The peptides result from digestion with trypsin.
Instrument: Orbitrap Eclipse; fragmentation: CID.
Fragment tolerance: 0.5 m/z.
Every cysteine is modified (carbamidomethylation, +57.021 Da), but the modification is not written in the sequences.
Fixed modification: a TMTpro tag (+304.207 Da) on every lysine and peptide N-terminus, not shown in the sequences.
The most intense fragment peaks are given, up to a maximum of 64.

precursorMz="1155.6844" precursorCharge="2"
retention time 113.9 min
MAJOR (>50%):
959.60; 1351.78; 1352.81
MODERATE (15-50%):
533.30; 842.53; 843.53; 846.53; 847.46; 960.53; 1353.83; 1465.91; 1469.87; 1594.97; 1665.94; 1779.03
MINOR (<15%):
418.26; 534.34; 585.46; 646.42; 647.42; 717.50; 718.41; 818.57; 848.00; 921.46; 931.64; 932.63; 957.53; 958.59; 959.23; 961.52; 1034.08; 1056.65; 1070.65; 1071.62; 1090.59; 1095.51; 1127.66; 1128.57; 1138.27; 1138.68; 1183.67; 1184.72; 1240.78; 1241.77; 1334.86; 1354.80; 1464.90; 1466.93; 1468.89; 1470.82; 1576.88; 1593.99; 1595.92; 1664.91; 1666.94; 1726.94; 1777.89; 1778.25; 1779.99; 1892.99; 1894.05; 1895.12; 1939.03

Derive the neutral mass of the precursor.
2309.354 Da, obtained as 2 × (m/z − 1.00728).

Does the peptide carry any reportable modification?
The answer is no.

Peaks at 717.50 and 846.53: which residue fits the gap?
They sit 129.03 apart, and that matches glutamate (E) (residue mass 129.04).

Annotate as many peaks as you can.
585.46 y(5), 842.53 y(8), 957.53 y(9), 1070.65 y(10), 1183.67 y(11), 1351.78 y(13), 1464.90 y(14), 1593.99 y(15), 1664.91 y(16), 1892.99 y(18), 418.26 b(1), 533.30 b(2), 646.42 b(3), 717.50 b(4), 846.53 b(5), 959.60 b(6), 1056.65 b(7), 1127.66 b(8), 1240.78 b(9), 1468.89 b(11), 1334.86 y(13)-NH3, 1576.88 y(15)-NH3, 818.57 a(5), 931.64 a(6), 534.34 b(2) isotope, 647.42 b(3) isotope, 718.41 b(4) isotope, 843.53 y(8) isotope, 847.46 b(5) isotope, 960.53 b(6) isotope, 1128.57 b(8) isotope, 1241.77 b(9) isotope

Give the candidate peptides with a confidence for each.
LDLAELPALLDGAELVVVR
Confidence: 99%
Could also be: n/a

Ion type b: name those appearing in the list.
b1, b2, b3, b4, b5, b6, b7, b8, b9 and b11.

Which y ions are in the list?
y5, y8, y9, y10, y11, y13, y14, y15, y16 and y18.